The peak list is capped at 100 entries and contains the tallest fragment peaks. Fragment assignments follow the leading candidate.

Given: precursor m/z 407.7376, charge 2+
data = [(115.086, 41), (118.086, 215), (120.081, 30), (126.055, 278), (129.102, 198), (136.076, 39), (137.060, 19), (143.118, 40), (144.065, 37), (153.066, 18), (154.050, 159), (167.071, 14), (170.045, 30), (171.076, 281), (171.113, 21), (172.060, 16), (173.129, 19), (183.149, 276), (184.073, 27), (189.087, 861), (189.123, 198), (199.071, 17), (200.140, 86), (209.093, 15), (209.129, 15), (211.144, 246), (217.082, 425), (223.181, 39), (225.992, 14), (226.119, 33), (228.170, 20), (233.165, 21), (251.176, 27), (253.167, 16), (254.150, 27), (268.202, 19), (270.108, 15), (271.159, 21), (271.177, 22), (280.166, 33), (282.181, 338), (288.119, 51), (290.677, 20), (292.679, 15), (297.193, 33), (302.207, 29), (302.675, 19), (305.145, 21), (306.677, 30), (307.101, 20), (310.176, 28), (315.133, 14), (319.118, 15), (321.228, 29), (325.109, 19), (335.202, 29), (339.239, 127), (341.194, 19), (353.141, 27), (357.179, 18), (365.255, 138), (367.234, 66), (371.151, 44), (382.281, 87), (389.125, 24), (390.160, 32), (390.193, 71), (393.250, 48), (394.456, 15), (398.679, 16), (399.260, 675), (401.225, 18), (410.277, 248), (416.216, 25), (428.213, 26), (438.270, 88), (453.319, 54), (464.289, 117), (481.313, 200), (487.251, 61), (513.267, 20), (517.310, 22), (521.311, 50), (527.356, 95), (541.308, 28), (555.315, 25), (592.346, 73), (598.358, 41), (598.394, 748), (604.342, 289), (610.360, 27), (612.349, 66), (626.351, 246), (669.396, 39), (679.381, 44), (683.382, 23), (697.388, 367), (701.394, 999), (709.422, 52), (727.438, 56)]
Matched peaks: 118.086 y1 +V | 189.123 y2 +A | 302.207 y3 +L | 399.260 y4 +P | 527.356 y5 +K | 598.394 y6 +A | 727.438 y7 +E | 217.082 b2 +SE | 288.119 b3 +A | 416.216 b4 +K | 513.267 b5 +P | 626.351 b6 +L | 697.388 b7 +A | 171.113 y2-H2O | 709.422 y7-H2O | 199.071 b2-H2O | 270.108 b3-H2O | 679.381 b7-H2O | 189.087 a2 | 598.358 a6 | 669.396 a7 | 183.149 int. PL-CO | 200.140 int. AK | 211.144 int. PL | 282.181 int. PLA | 297.193 int. AKP | 339.239 int. KPL | 410.277 int. AKPL
Possible sequences:
1. SEAKPLAV | near certain
PTMs: none; Molecular formula: C36H63N9O12; Monoisotopic mass: 813.4596 Da; Precursor mass error: +1.3 ppm; Cleavages seen: 7 of 7; Precursor neutral mass: 813.461 Da; Order taken from the database: none

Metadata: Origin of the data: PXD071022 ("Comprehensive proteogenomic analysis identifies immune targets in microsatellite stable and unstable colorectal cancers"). This sample is of Homo sapiens origin. Recorded for this sample: material: primary tumor tissue (large intestine); clinical group: mucinous adenocarcinoma; extract: HLA class I peptides (W6/32 immunoprecipitation). Undigested sample; no protease applied. Which instrument? Orbitrap Ascend.